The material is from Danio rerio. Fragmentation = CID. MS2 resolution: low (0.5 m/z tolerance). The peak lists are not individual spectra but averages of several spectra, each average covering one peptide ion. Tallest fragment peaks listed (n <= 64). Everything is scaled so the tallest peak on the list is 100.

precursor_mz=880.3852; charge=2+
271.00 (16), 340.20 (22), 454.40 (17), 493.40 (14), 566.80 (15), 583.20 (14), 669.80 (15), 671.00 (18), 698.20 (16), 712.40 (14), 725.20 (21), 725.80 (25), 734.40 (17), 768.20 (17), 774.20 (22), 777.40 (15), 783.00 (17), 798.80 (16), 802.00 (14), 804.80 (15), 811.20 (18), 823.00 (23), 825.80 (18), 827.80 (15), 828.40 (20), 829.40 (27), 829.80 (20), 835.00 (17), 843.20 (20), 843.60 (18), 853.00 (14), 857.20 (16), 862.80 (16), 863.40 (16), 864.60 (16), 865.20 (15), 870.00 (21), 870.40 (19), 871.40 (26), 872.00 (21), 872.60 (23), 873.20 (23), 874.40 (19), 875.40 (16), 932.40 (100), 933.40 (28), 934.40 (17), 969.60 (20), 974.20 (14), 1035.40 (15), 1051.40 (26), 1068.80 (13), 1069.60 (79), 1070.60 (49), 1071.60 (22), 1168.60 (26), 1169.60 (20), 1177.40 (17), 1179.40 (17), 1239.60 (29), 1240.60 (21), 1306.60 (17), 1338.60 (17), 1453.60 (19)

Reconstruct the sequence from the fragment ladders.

Neutral mass 1758.756 Da (precursor m/z 880.3852, 2+).

The y ladder begins at 19.018 (water plus a proton) and is read from the C-terminus:
y 454.40: +435.38 = a gap, not read here
y 583.20: +128.80 = E
y 712.40: +129.20 = E
y 875.40: +163.00 = Y
y 932.40: +57.00 = G
y 1069.60: +137.20 = H
y 1168.60: +99.00 = V
y 1239.60: +71.00 = A
y 1338.60: +99.00 = V
Between the last y ion and the whole peptide (MH+): 421.16 = a gap, not read here

The b series is read from the N-terminus and starts from a proton (1.007):
b 828.40: +827.39 = a gap, not read here
b 1306.60: +478.20 = a gap, not read here
b 1453.60: +147.00 = F
MH+ less water exceeds the last b ion by 288.15, corresponding to a gap, not read here

Combined: <421.16>VAVHGYEEF<288.15>. These steps give only the mass of each gap.

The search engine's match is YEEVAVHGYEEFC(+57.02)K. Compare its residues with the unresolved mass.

421.16: YEE, 421.149 by calculation
288.15: C(+57.02)K, 288.126 by calculation
Whole peptide: calculated 1758.756 Da, measured 1758.756.

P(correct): 99%
Assigned peaks: y7 (932.40); y8 (1069.60); y8 isotope (1070.60); y10 (1239.60); y7 isotope (933.40); y9 (1168.60); precursor-H2O 2+ (871.40); y10 isotope (1240.60); y9 isotope (1169.60); b7 (828.40); b12 (1453.60); b11 (1306.60); y12 2+ (734.40); y3 (454.40); y11 (1338.60); y6 (875.40); y5 (712.40); y4 (583.20)